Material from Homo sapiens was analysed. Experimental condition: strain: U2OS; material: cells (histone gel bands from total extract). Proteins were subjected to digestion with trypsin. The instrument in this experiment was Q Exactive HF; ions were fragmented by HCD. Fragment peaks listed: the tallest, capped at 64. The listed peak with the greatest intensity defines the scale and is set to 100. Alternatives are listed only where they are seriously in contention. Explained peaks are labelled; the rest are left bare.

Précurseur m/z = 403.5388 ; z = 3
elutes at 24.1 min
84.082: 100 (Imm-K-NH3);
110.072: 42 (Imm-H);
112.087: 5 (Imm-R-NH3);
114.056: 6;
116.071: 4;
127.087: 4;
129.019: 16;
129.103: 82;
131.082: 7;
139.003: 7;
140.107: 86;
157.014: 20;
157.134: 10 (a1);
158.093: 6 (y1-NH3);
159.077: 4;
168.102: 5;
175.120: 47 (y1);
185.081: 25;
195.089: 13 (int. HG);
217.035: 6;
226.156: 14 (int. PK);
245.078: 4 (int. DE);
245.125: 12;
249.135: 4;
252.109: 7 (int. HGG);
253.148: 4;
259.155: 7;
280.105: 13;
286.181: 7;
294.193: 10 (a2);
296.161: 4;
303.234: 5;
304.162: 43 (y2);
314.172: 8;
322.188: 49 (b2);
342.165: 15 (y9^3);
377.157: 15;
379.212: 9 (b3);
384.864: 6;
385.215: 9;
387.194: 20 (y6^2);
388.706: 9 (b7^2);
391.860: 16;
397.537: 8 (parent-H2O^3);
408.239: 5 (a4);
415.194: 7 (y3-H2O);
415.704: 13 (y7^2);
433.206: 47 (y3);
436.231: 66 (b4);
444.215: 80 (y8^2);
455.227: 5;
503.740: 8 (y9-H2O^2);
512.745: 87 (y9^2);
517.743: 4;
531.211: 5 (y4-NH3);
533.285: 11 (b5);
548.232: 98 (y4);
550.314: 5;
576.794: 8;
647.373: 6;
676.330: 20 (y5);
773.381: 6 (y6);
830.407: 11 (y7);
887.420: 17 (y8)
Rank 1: (+56.03)-KHGGPKDEER
Estimated confidence: 0.50
Alternative assignments: K(+56.03)HGGPKDEER - 0.40
From protein: Superoxide dismutase [Cu-Zn] (SOD1, P00441) | Location: 71-80 | Observed mass: 1207.595 Da